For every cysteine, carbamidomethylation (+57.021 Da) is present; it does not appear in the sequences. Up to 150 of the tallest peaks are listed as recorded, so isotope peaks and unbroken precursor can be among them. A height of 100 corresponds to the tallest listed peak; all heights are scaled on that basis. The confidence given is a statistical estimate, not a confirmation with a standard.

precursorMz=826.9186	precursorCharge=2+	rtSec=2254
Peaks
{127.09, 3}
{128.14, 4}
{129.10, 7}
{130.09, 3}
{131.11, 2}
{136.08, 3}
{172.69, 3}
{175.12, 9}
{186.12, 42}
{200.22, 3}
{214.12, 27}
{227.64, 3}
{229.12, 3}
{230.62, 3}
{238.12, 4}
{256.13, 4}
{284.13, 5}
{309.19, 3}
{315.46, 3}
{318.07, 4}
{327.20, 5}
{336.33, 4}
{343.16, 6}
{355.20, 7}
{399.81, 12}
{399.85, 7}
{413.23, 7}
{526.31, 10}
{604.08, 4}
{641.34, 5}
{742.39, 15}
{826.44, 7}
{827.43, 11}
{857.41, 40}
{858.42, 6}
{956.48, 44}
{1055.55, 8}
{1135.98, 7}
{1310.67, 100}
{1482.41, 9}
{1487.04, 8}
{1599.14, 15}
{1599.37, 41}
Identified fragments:
- y1, 175.12
- a2, 186.12
- b2, 214.12
- int. VE, 229.12
- int. PGT-H2O, 238.12
- int. PGT, 256.13
- int. EPG, 284.13
- b3, 343.16
- int. PGTV, 355.20
- y3, 413.23
- y4, 526.31
- y5, 641.34
- y6, 742.39
- y7, 857.41
- y8, 956.48
- y9, 1055.55
- y12, 1310.67
Top hit: NVEPGTVVDTDITHR (99%)
Mods: none; Chemical formula: C69H113N21O26; Calculated monoisotopic mass: 1651.8166 Da; Mass error: +3.7 ppm; Share of listed intensity explained: 65%; Bonds covered: 10 of 14; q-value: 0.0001; Organism: Schistosoma mansoni

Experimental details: Sample species: Schistosoma mansoni. Experimental condition: material: esophageal fragment; time: adult, 45 days after mouse infection. The digesting enzyme was trypsin.